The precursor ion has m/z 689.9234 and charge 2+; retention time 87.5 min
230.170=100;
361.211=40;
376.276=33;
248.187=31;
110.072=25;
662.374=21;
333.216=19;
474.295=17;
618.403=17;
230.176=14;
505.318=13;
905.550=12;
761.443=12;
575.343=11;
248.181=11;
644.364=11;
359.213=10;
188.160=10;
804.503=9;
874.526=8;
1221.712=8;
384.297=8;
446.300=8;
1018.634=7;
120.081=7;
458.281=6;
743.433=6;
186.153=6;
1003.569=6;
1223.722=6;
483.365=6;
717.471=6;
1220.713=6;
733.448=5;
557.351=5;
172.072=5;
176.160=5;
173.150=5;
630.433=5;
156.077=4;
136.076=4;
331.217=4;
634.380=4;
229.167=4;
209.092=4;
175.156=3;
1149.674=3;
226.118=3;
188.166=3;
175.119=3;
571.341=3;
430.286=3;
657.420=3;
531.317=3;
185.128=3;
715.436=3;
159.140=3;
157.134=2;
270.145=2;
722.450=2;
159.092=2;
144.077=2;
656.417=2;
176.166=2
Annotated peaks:
y1+ +K[+229.1629]	376.276
y2+ +E	505.318
y3+ +L	618.403
y4+ +V	717.471
y5+ +S	804.503
y6+ +T	905.550
y7+ +I	1018.634
b1+ +[+229.1629]-M	361.211
b2+ +I	474.295
b3+ +T	575.343
b4+ +S	662.374
b5+ +V	761.443
b6+ +L	874.526
b7+ +E	1003.569
b4-H2O+	644.364
b5-H2O+	743.433
a1+	333.216
a2+	446.300
a4+	634.380
a5+	733.448
intact tag	230.170
Best match: [+229.1629]-MITSVLEK[+229.1629] (very strong)
PTMs: a TMT 6/10/11-plex tag on the N-terminus and a TMT 6/10/11-plex tag on K8 | Theoretical neutral mass: 1377.8307 Da | Precursor mass error: +1.1 ppm | Intensity explained: 60% | Cleavages seen: 7 of 7 | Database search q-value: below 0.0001 | Taxon: Homo sapiens

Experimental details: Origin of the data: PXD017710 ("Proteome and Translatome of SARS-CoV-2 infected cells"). Species of origin: Homo sapiens. Sample details: run type: fraction series; material: cells; fraction: 6. Digestion of the proteins employed trypsin. The instrument in this experiment was Q Exactive HF; ions were fragmented by HCD.